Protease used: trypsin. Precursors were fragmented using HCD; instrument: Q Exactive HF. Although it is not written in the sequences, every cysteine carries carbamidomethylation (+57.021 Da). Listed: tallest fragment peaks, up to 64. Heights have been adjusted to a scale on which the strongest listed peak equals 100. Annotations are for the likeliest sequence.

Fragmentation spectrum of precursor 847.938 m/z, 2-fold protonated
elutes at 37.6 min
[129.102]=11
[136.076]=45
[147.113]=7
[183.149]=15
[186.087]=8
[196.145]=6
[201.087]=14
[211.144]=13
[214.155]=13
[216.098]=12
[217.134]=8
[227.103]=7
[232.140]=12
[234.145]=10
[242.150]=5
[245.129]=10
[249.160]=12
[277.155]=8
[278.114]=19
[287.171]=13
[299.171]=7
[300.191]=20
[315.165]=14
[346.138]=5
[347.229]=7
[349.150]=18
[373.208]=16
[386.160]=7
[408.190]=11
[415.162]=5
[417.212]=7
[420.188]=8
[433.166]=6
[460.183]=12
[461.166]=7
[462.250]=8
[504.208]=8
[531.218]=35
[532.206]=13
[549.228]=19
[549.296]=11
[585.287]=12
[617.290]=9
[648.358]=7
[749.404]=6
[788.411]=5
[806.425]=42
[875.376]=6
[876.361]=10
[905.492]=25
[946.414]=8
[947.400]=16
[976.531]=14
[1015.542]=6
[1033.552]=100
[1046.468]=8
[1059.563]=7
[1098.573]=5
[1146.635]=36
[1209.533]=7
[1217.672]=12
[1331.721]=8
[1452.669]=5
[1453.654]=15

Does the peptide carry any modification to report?
None to report.

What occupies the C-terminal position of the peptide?
That is lysine (K).

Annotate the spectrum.
147.11 [y1 +K] | 234.15 [y2 +S] | 347.23 [y3 +I] | 648.36 [y6 +VSD] | 749.40 [y7 +T] | 806.43 [y8 +G] | 905.49 [y9 +V] | 976.53 [y10 +A] | 1033.55 [y11 +G] | 1146.64 [y12 +I] | 1217.67 [y13 +A] | 1331.72 [y14 +N] | 201.09 [b2 +EA] | 549.23 [b5 +YNA] | 129.10 [y1-H2O] | 788.41 [y8-H2O] | 1015.54 [y11-H2O] | 346.14 [b3-H2O] | 460.18 [b4-H2O] | 461.17 [b4-NH3] | 531.22 [b5-H2O] | 532.21 [b5-NH3] | 186.09 [internal NA] | 242.15 [internal AIG] | 278.11 [internal YN] | 299.17 [internal NAI] | 349.15 [internal AYN] | 420.19 [internal AYNA] | 136.08 [Y immonium]

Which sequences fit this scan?
EAYNAIGAVGTVSDISK
Posterior probability: 0.99
Next best: none

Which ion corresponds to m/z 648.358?
The ion observed at m/z 648.358 is y6. It represents the last 6 residues (VSDISK), charge 1+.

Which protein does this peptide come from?
Chromosome segregation protein SMC/ coiled-coil protein (QR46_4594, A0A132NMY2), residues 1600 to 1616.

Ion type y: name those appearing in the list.
y1, y2, y3, y6, y7, y8, y9, y10, y11, y12, y13 and y14.

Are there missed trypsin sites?
Missed sites: 0.